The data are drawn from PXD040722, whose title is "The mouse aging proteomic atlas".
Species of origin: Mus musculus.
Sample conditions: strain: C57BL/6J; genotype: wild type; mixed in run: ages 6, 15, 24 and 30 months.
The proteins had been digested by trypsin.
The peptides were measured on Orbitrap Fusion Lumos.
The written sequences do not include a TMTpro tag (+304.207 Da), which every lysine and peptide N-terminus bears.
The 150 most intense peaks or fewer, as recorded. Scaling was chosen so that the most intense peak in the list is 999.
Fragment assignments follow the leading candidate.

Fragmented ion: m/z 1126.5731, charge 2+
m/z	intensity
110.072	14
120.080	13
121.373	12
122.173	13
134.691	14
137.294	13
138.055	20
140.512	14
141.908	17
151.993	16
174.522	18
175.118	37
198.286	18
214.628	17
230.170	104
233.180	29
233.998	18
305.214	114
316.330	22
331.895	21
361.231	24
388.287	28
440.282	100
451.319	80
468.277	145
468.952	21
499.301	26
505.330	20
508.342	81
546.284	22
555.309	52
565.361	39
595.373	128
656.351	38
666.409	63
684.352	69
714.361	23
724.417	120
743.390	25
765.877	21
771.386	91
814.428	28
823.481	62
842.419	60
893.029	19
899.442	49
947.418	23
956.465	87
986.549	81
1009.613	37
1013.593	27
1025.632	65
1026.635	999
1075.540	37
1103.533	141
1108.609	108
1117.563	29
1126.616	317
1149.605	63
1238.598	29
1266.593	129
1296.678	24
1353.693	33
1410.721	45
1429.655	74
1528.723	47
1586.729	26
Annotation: 451.319 [y1], 508.342 [y2], 595.373 [y3], 724.417 [y4], 823.481 [y5], 986.549 [y6], 1149.605 [y7], 1296.678 [y8], 1353.693 [y9], 1410.721 [y10], 468.277 [b1], 555.309 [b2], 684.352 [b3], 771.386 [b4], 842.419 [b5], 899.442 [b6], 956.465 [b7], 1103.533 [b8], 1266.593 [b9], 1429.655 [b10], 1528.723 [b11], 440.282 [a1], 656.351 [a3], 743.390 [a4], 814.428 [a5], 1075.540 [a8], 1238.598 [a9], 1117.563 [precursor-H2O++], 120.080 [Imm-F], 305.214 [whole tag]
Top hit: YSESAGGFYYVESGK
Assignment confidence: 99%
Mods: only the fixed ones | Elemental formula: C91[13C]14H152N18[15N]4O32 | Precursor error: +1.0 ppm | Matched intensity: 47% | Bonds covered: 14 of 14 | Taxon: Mus musculus | Observed mass: 2251.132 Da